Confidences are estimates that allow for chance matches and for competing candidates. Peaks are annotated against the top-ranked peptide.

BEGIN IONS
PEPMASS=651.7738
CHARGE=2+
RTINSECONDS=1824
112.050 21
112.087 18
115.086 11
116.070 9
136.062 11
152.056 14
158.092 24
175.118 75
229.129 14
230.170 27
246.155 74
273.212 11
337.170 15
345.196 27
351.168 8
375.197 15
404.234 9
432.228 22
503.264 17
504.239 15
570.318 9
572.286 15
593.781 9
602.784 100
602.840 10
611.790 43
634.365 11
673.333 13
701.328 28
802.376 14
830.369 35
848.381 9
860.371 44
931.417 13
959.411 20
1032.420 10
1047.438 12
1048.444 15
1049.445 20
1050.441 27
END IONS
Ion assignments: p-H3PO4++ = 602.78; y1 = 175.12; y2 = 246.16; y8-H3PO4 = 860.37; b6-H3PO4 = 830.37; b5-H3PO4 = 701.33; tag ion = 230.17; b1 = 345.20; y1-NH3 = 158.09; b2 = 432.23; b7-H3PO4 = 959.41; immonium R-NH3 = 112.09; b3 = 503.26; y4 = 504.24; y3 = 375.20; b4-H3PO4 = 572.29; y2-NH3 = 229.13; a2 = 404.23
Best candidate: (tmt)-DSAS(ph)EEEAR (prob. 0.99)
Elemental formula: C45[13C]4H81N13[15N]O25P; Mass error: -0.7 ppm; Intensity explained: 65%; Bond coverage: 7 of 8; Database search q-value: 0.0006; Source protein: Cell growth-regulating nucleolar protein (LYAR, Q9NX58); Protein's organism: Homo sapiens; Neutral mass: 1301.533 Da

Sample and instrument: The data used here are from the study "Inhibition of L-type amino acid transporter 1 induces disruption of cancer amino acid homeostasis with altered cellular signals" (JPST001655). Source organism: Homo sapiens. The sample: material: biliary tract cancer cells; strain: KKU-100; time: 15 min; extract: Fe(III)-IMAC phosphopeptide enrichment. Digestion: trypsin. The measurements were made on Q Exactive.